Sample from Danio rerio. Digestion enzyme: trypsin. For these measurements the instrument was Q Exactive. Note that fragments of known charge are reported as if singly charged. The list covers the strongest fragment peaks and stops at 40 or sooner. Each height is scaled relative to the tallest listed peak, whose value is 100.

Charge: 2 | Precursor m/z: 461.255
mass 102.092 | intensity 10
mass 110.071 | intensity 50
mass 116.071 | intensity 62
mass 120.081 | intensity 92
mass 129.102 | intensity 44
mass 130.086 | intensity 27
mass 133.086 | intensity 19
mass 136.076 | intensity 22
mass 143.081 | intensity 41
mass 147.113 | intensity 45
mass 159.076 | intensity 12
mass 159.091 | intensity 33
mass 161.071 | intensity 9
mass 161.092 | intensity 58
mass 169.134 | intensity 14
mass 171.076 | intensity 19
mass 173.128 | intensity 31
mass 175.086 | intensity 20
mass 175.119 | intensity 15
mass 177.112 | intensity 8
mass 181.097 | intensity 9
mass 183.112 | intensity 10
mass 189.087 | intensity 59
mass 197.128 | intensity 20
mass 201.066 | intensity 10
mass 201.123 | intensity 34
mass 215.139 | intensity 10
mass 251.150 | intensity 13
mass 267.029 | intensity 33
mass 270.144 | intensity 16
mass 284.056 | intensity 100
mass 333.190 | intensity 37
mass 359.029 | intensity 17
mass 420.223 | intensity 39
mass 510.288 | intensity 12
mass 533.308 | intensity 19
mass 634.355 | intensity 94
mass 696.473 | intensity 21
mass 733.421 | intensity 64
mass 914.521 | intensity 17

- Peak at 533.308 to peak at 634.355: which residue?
  The step is 101.047; threonine (T) has residue mass 101.048 and matches it.

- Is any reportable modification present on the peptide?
  None to report.

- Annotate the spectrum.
  129.10 y1-H2O+ | 130.09 y1-NH3+ | 147.11 y1+ | 159.09 immonium W | 161.09 a2+ | 171.08 b2-H2O+ | 173.13 TV-CO internal | 183.11 TV-H2O internal | 189.09 b2+ | 197.13 TL-H2O internal | 201.12 TV internal | 215.14 TL internal | 270.14 b3-H2O+ | 333.19 y2+ | 420.22 y3+ | 533.31 y4+ | 634.36 y5+ | 733.42 y6+

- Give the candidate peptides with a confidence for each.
  STVTLSWK
Certainty: confident
Not ruled out: -

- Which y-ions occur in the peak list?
  y1, y2, y3, y4, y5 and y6.

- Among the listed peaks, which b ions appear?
  b2.

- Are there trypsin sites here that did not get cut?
  Missed sites: 0.

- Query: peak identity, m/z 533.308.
  The peak at m/z 533.308 belongs to y4+, i.e. the last 4 residues (LSWK), charge 1+.